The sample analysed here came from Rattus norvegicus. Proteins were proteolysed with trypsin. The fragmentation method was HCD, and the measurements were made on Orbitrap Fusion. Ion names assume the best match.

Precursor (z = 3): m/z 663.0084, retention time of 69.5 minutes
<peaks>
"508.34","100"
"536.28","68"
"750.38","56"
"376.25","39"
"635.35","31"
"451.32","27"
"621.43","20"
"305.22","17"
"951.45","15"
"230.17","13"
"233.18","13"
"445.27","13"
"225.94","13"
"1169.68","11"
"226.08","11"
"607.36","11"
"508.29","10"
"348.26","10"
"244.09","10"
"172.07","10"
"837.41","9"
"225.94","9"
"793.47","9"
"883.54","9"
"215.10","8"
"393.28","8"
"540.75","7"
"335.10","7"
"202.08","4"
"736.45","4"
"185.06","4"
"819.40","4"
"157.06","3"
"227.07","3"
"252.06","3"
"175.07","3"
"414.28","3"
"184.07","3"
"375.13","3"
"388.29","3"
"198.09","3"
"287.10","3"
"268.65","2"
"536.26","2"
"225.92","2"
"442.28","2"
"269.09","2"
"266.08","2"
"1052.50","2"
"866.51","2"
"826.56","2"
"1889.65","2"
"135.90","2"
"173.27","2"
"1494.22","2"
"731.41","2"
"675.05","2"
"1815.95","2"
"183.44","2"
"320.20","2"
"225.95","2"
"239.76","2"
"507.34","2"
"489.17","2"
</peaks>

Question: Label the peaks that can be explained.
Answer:
172.07  NG internal
184.07  SN-H2O internal
202.08  SN internal
215.10  VD internal
226.08  NE-H2O internal
244.09  NE internal
287.10  NGD internal
305.22  tag ion
348.26  a1
375.13  C[Carbamidomethyl]VD internal
376.25  b1
451.32  y1
508.29  a2
508.34  y2
536.28  b2
607.36  a3
621.43  y3
635.35  b3
736.45  y4
750.38  b4
793.47  y5
819.40  b5-H2O
837.41  b5
951.45  b6

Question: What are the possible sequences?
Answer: [TMTpro]-AC[Carbamidomethyl]VDSNENGDLGK[TMTpro], high

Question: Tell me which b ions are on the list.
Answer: b1, b2, b3, b4, b5 and b6.

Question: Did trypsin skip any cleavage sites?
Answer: None present.